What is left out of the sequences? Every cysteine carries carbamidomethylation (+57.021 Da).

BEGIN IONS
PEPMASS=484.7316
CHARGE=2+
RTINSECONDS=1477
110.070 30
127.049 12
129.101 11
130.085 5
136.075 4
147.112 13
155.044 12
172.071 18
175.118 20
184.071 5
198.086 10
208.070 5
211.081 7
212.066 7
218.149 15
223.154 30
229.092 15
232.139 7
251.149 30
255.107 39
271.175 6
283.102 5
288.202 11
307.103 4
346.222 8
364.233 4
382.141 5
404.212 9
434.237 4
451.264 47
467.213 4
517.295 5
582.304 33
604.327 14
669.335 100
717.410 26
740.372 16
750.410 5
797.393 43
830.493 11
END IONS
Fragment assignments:
imm. Y	136.075
b2-NH3	155.044
b2	172.071
y1	175.118
b3-H2O	211.081
b3-NH3	212.066
b3	229.092
y2-NH3	271.175
b4-NH3	283.102
y2	288.202
int. SMY	382.141
y3-NH3	434.237
y3	451.264
y4	582.304
y5	669.335
y6	740.372
y7	797.393
Rank 1: GNGASMYIR
Probability: 99%
Chemical formula: C40H65N13O13S | Calculated monoisotopic mass: 967.4546 Da | Mass error: -6.1 ppm | Intensity explained: 54% | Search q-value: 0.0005 | From protein: Branched-chain-amino-acid aminotransferase (Fjoh_4770, A5FAK5) | Protein's organism: Flavobacterium johnsoniae | Residues the ladder does not order: G1-N2

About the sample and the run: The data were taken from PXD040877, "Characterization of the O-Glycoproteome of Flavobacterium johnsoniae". The sample was obtained from Flavobacterium johnsoniae UW101. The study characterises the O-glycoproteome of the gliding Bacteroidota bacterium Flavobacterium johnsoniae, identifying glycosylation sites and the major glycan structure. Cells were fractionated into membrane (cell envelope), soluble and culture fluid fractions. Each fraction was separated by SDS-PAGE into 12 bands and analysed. Experimental condition: strain: UW101; material: soluble fraction; extract: SDS-PAGE gel bands, trypsin digest. Peptides were produced with trypsin as the protease. Spectra from Orbitrap Fusion Lumos.